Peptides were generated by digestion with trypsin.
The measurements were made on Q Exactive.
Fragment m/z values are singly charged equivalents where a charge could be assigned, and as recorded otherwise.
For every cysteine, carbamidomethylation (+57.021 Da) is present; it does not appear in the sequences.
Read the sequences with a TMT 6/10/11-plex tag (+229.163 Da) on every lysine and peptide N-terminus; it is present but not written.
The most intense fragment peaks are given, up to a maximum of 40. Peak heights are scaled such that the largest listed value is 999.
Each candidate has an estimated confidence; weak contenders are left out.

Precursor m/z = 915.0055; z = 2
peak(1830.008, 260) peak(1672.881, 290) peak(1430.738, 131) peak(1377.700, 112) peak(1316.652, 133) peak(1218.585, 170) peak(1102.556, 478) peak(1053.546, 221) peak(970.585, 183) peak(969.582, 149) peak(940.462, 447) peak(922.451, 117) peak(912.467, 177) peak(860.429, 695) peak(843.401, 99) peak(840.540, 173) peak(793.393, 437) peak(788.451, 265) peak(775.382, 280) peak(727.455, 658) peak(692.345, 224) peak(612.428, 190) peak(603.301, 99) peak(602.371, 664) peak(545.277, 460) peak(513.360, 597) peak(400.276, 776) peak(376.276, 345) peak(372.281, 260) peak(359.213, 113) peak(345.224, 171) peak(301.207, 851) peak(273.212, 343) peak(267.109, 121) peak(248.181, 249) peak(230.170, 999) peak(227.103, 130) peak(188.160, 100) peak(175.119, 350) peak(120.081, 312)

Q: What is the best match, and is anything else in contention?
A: AVLVDLEPGTMEAVR [near certain, 99%]

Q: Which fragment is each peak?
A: [(175.119, "y1"), (227.103, "internal EP"), (230.170, "tag ion"), (273.212, "a1"), (301.207, "b1"), (345.224, "y3"), (372.281, "a2"), (400.276, "b2"), (513.360, "b3"), (612.428, "b4"), (727.455, "b5"), (840.540, "b6"), (843.401, "y8-NH3"), (860.429, "y8"), (969.582, "b7"), (970.585, "b7 isotope"), (1102.556, "y10"), (1316.652, "y12")]

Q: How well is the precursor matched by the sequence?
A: Error in ppm: -0.2 (calculated m/z 915.0056).

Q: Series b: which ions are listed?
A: b1, b2, b3, b4, b5, b6 and b7.

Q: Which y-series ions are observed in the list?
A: y1, y3, y8, y10 and y12.

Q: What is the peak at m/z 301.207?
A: Identity of m/z 301.207: b1 - the first residue (A), charge 1+.